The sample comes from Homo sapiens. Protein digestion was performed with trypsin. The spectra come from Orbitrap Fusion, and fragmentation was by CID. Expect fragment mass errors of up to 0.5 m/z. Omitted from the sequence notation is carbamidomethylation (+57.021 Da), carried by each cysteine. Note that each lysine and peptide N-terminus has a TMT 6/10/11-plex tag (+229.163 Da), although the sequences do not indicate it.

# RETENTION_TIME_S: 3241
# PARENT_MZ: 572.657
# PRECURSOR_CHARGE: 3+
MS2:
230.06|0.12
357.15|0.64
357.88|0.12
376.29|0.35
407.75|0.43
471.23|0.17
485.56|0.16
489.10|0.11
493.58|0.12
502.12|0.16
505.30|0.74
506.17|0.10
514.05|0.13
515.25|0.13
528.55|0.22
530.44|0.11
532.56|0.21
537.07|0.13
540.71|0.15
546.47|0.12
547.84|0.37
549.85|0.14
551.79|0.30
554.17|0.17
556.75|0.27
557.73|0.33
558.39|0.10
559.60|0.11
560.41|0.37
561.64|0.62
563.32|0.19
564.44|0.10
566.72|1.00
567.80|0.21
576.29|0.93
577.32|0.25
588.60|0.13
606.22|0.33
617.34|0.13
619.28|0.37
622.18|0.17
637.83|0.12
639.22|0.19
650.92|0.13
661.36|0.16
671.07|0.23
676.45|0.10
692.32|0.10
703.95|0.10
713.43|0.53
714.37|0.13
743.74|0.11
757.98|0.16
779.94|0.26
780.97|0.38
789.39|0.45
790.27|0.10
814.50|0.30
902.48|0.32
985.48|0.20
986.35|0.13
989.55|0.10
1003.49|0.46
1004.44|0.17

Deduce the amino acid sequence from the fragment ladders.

Precursor (3+) at m/z 572.657: neutral mass 1714.949 Da.

y ions in order from the C-terminus, measured from water plus a proton (19.018):
y1 376.29: +357.27 = K(+229.16)
y2 505.30: +129.01 = E
y3 576.29: +70.99 = A
y4 713.43: +137.14 = H
y5 814.50: +101.07 = T
Mass difference, last y ion to MH+: 901.46 = a stretch of undetermined residues

The b-ion series, read from the N-terminus, with a start of 1.007 (one proton):
b? 560.41: +559.40 = a stretch of undetermined residues
b? 661.36: +100.95 = T
b? 789.39: +128.03 = Q
b? 902.48: +113.09 = L/I
b? 1003.49: +101.01 = T

Sequence with mass gaps: <559.40>TQLTHAEK. I and L are not distinguished.

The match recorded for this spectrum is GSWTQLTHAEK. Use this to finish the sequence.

[+229.1629]-GSW accounts for the 559.40 gap (calc. 559.296).
The whole peptide comes to 1714.941 Da, against 1714.949 measured.

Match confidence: firm, 99%
Labelled peaks:
376.29 y1
505.30 y2
576.29 y3
713.43 y4
814.50 y5
407.75 y5++
528.55 y7++
560.41 b3
661.36 b4
789.39 b5
902.48 b6
1003.49 b7
606.22 b9++
671.07 b10++
985.48 b7-H2O
566.72 parent-H2O+++
506.17 y2 13C
577.32 y3 13C
714.37 y4 13C
790.27 b5 13C
986.35 b7-H2O 13C
1004.44 b7 13C